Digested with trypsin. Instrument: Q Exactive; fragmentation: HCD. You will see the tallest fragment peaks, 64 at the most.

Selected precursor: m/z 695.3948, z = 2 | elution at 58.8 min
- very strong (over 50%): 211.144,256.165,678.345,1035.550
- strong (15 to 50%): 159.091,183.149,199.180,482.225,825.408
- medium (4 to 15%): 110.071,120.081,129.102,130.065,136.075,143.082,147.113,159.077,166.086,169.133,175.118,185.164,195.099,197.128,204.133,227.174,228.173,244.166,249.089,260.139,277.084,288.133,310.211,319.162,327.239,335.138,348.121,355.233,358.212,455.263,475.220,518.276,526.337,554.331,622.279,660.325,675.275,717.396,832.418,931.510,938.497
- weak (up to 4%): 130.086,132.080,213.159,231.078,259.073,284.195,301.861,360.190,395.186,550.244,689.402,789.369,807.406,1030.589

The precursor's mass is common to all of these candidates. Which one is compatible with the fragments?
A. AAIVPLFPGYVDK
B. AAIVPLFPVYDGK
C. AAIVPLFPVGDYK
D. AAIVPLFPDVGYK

AAIVPLFPVYDGK, listed as B. The b and y ion matches total 9 for A, 12 for B, 10 for C and 9 for D.

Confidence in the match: secure
Ions assigned: {"147.113": "y1", "204.133": "y2", "319.162": "y3", "482.225": "y4", "678.345": "y6", "825.408": "y7", "938.497": "y8", "1035.550": "y9", "518.276": "y9^2+", "143.082": "b2", "256.165": "b3", "355.233": "b4", "129.102": "y1-H2O", "130.086": "y1-NH3", "660.325": "y6-H2O", "807.406": "y7-H2O", "228.173": "a3", "327.239": "a4", "169.133": "int VP-CO", "183.149": "int PL-CO", "185.164": "int IV-CO", "197.128": "int VP", "211.144": "int PL", "213.159": "int IV", "284.195": "int AIV", "310.211": "int IVP", "358.212": "int PLF", "360.190": "int PVY", "455.263": "int PLFP", "475.220": "int PVYD", "554.331": "int PLFPV", "717.396": "int PLFPVY", "120.081": "Imm-F", "136.075": "Imm-Y"}